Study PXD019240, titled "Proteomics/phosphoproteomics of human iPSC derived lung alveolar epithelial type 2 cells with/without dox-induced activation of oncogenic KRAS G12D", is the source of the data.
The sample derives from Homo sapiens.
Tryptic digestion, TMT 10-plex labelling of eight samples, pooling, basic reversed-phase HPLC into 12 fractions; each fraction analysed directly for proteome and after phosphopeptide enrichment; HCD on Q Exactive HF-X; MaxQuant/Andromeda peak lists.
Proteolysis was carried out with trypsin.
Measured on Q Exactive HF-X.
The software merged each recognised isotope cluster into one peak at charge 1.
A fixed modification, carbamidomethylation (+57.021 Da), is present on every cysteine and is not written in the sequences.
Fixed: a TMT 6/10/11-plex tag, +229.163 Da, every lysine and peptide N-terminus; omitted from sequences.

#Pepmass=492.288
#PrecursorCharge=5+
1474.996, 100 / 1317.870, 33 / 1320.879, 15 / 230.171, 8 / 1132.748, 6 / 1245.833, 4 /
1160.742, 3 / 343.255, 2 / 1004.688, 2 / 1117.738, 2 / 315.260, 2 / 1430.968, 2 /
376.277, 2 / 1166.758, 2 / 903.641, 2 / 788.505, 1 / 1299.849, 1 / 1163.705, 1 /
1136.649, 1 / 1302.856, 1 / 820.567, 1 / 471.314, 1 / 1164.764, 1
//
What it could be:
#1 KSNFSNSADDIKSK - 0.90
Calculated monoisotopic mass: 2456.4046 Da
Bond coverage: 5 of 13
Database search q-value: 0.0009
Protein: Chromobox protein homolog 5 (CBX5, P45973)
Species: Homo sapiens
Precursor neutral mass: 2456.404 Da
Residues the ladder does not order: K1-N3, F4-N6, S7-A8, D9-I11, K12-S13
Fragment matches: y1 at 376.277 | y3 at 820.567 | y6 at 1163.705 | b3 at 788.505 | b6 at 1136.649 | whole tag at 230.171